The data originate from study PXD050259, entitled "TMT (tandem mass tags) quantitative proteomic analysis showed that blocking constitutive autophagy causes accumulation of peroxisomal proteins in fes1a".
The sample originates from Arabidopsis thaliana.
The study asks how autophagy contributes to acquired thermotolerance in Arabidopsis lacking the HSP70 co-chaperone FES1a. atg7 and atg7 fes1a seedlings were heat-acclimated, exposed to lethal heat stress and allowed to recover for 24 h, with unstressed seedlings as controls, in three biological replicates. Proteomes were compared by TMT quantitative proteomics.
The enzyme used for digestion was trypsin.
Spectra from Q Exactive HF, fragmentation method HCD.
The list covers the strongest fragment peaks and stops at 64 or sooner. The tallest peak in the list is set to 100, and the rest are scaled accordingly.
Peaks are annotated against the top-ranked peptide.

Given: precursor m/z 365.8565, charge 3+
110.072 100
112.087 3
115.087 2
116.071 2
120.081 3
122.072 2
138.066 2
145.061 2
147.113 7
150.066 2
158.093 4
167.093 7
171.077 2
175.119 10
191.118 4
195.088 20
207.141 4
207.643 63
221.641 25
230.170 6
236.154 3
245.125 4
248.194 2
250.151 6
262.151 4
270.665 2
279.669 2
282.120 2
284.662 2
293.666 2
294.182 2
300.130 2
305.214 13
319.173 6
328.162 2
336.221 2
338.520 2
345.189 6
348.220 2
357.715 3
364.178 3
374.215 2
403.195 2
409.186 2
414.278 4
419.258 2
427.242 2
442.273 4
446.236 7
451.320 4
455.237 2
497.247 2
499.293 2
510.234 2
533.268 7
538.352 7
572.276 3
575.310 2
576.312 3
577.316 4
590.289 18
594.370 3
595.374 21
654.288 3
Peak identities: {"110.072": "immonium H", "112.087": "immonium R-NH3", "158.093": "y1-NH3", "175.119": "y1", "221.641": "b1 2+", "245.125": "y2-NH3", "250.151": "b2 2+", "262.151": "y2", "284.662": "b3-H2O 2+", "293.666": "b3 2+", "305.214": "intact tag", "345.189": "y3-CH4SO", "409.186": "y3", "414.278": "a1", "442.273": "b1", "446.236": "y4-CH4SO", "499.293": "b2", "510.234": "y4", "533.268": "y5-CH4SO", "590.289": "y6-CH4SO", "654.288": "y6"}
Possible identities:
1) (tmtpro)-HGSTM(ox)SR	secure
Mods: a TMTpro tag on the N-terminus and oxidation on M5 | Precursor mass error: +1.2 ppm | Explained intensity: 51% | Bond coverage: 6 of 6 | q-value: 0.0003 | Order taken from the database: none